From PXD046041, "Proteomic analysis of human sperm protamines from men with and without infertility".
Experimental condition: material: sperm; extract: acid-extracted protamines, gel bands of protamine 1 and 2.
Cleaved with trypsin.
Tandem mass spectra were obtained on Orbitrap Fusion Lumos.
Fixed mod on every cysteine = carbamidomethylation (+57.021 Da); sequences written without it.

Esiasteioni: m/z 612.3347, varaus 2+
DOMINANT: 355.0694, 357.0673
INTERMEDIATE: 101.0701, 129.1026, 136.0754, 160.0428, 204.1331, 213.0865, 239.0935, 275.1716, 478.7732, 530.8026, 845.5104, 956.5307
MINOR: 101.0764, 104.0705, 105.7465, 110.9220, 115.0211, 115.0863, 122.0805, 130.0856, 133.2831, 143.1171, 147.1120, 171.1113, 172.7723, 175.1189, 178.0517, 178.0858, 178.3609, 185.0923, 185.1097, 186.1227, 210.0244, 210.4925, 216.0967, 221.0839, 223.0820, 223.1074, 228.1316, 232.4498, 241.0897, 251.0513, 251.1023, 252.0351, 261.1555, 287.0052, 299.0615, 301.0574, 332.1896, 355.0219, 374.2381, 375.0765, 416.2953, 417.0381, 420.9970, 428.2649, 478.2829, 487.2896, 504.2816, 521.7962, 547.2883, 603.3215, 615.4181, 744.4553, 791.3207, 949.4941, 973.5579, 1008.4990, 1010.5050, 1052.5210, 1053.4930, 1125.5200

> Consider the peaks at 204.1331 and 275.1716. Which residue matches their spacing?
Between the peaks lies a gap of 71.0385, matching alanine (A), for which the residue mass is 71.0371.

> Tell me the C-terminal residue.
Residue: lysine (K).

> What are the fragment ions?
[(147.1120, "y1"), (204.1331, "y2"), (275.1716, "y3"), (374.2381, "y4"), (615.4181, "y6"), (744.4553, "y7"), (845.5104, "y8"), (973.5579, "y9"), (487.2896, "y9++"), (530.8026, "y10++"), (251.1023, "b2"), (949.4941, "b8"), (129.1026, "y1-H2O"), (130.0856, "y1-NH3"), (186.1227, "y2-H2O"), (956.5307, "y9-NH3"), (478.2829, "y9-H2O++"), (478.7732, "y9-NH3++"), (521.7962, "y10-H2O++"), (223.1074, "a2"), (603.3215, "precursor-H2O++"), (228.1316, "internal VAG"), (101.0701, "imm Q"), (136.0754, "imm Y")]

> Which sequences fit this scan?
YSQTEKLVAGK, probability 99%

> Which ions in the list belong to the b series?
b2 and b8.

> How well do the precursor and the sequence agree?
The error is -0.7 ppm relative to the theoretical m/z of 612.3352.

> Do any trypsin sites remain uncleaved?
Total missed: 1 (after K6).